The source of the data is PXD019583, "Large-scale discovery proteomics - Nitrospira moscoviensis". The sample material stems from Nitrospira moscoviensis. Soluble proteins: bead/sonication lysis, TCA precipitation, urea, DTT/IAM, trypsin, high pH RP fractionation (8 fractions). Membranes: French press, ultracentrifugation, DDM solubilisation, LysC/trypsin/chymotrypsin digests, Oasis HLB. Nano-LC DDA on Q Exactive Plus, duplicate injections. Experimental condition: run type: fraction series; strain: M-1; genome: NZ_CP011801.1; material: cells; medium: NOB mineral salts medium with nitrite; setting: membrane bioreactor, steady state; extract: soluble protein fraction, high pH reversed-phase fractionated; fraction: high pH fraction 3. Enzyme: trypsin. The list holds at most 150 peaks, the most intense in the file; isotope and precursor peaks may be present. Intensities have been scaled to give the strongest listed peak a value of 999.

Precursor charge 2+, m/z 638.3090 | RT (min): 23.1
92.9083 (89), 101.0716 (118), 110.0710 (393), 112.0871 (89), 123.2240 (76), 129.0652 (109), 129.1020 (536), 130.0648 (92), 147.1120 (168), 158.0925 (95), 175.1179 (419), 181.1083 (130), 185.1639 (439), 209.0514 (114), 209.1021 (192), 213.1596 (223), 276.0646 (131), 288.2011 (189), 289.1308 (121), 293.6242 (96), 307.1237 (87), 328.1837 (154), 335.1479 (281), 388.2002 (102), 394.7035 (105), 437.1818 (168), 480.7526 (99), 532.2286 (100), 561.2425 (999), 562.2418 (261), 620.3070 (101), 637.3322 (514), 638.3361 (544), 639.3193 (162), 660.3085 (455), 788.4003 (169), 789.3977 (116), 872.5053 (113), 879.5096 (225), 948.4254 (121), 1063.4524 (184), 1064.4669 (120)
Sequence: VLDC[Carbamidomethyl]KVPEC[Carbamidomethyl]R (near certain, 99%)
Molecular formula: C52H90N16O17S2
Calculated mass: 1274.6111 Da
Precursor error: -6.0 ppm
Matched intensity: 51%
Bonds covered: 7 of 9
Source protein: Histidine--tRNA ligase (hisS, A0A0K2GJW2)
Observed mass: 1274.603 Da
Residues the ladder does not order: V1-L2, P7-E8
Identified fragments: 175.1179: y1 | 335.1479: y2 | 561.2425: y4 | 660.3085: y5 | 788.4003: y6 | 394.7035: y6++ | 948.4254: y7 | 1063.4524: y8 | 532.2286: y8++ | 213.1596: b2 | 328.1837: b3 | 158.0925: y1-NH3 | 185.1639: a2 | 276.0646: int(DC[Carbamidomethyl]) | 289.1308: int(C[Carbamidomethyl]K) | 388.2002: int(C[Carbamidomethyl]KV) | 112.0871: imm R-NH3 | 562.2418: y4 iso1 | 789.3977: y6 iso1